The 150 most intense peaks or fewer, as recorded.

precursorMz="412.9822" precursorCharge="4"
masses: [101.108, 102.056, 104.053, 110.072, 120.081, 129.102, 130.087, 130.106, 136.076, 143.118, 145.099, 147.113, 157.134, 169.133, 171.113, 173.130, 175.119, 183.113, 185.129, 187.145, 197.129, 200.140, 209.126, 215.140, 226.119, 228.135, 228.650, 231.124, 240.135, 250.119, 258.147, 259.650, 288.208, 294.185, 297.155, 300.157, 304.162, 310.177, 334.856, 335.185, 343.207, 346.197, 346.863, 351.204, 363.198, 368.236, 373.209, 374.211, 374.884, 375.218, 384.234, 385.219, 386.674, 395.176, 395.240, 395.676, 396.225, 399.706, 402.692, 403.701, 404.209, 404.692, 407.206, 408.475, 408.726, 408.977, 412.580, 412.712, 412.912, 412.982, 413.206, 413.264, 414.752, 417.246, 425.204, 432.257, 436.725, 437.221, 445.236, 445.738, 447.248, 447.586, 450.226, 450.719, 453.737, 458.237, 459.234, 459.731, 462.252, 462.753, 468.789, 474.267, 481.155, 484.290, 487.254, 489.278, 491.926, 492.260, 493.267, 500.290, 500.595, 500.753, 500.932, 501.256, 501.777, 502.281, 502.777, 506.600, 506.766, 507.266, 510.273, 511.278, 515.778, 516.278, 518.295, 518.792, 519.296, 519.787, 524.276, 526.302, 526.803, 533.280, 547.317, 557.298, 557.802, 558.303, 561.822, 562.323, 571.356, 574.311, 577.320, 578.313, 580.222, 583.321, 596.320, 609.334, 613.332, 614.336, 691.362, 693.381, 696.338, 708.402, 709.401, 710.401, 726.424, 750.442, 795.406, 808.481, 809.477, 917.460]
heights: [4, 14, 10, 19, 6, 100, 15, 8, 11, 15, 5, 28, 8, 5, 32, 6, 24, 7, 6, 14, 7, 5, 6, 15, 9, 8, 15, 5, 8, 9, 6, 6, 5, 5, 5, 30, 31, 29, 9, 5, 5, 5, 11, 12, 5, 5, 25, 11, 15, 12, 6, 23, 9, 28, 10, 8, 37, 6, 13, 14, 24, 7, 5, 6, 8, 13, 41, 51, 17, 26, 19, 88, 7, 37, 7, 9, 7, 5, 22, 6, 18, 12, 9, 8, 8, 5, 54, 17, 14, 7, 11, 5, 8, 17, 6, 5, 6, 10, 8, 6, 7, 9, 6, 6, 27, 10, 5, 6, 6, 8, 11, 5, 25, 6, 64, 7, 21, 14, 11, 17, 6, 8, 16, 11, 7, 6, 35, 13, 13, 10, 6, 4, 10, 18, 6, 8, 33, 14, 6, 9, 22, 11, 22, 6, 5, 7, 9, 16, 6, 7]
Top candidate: LRDVEIKQNKDYK
Conf.: 0.99
Modified residues: none | Molecular formula: C72H121N21O23 | Calculated mass: 1647.8944 Da | Matched intensity: 23% | Protein: Large ribosomal subunit protein eL43 (rpl37ae, Q6M0M1) | Order not shown by the fragments: L1-D3, Q8-K10
Peak identities: 101.11 is imm(K), 102.06 is imm(E), 129.10 is y1-H2O, 130.09 is y1-NH3, 130.11 is y1-H2O isotope, 136.08 is imm(Y), 147.11 is y1, 310.18 is y2, 346.20 is y8 3+, 385.22 is b3, 408.48 is parent-H2O 4+, 408.73 is parent-NH3 4+, 408.98 is parent-NH3 4+ isotope, 412.98 is parent 4+, 425.20 is y3, 447.25 is b11 3+, 447.59 is b11 3+ isotope, 453.74 is y7-NH3 2+, 462.25 is y7 2+, 462.75 is y7 2+ isotope, 484.29 is b4, 574.31 is y9-H2O 2+, 583.32 is y9 2+, 613.33 is b5, 614.34 is b5 isotope, 708.40 is b6-H2O, 726.42 is b6, 795.41 is y6

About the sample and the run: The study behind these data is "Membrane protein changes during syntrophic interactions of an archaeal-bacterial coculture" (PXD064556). Species in the dataset: Nitratidesulfovibrio vulgaris str. Hildenborough and Methanococcus maripaludis S2. Conditions of this sample: treatment: monoculture; material: whole cells; medium: CCMA medium, anaerobic, 37 °C; time: stationary phase. Proteolytic enzyme: trypsin. Measured on Orbitrap Exploris 480 (HCD).